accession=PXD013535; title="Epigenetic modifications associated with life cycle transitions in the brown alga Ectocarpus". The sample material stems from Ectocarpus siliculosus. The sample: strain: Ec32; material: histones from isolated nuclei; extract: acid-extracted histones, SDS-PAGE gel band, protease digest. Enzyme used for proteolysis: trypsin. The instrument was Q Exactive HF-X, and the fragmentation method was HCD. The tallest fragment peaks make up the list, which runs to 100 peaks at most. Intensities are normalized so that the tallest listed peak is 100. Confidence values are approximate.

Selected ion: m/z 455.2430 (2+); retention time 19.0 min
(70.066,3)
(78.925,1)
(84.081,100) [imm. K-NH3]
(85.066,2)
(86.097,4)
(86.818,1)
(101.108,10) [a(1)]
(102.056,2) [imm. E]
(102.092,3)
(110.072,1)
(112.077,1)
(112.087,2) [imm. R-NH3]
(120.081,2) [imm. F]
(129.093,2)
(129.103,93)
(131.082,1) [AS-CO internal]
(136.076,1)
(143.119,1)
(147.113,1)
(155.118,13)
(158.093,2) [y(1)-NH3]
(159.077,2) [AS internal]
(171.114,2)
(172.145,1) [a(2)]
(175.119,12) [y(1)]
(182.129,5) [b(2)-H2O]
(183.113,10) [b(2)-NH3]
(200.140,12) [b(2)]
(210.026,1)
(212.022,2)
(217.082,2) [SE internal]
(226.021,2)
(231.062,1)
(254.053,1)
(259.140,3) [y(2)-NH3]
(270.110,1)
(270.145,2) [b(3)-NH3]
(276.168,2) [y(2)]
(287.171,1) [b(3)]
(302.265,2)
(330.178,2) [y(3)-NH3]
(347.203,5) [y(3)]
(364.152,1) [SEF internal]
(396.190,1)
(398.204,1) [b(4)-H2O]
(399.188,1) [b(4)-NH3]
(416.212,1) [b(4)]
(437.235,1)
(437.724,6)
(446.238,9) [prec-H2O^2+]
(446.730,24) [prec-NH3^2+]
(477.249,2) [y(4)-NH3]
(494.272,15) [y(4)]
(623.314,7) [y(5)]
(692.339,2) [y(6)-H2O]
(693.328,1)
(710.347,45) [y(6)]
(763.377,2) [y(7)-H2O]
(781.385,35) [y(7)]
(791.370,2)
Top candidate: KASEFATR
Reliability: confident, 99%
Modifications: none; Calculated monoisotopic mass: 908.4716 Da; Precursor error: -0.1 ppm; Share of listed intensity explained: 68%; Backbone bonds with an ion: 7 of 7; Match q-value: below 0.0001; From protein: 60S ribosomal protein L31 (Esi_0141_0063, D8LF70); Protein positions: 6-13; Organism: Ectocarpus siliculosus; Observed mass: 908.471 Da; Stretches of unproven order: none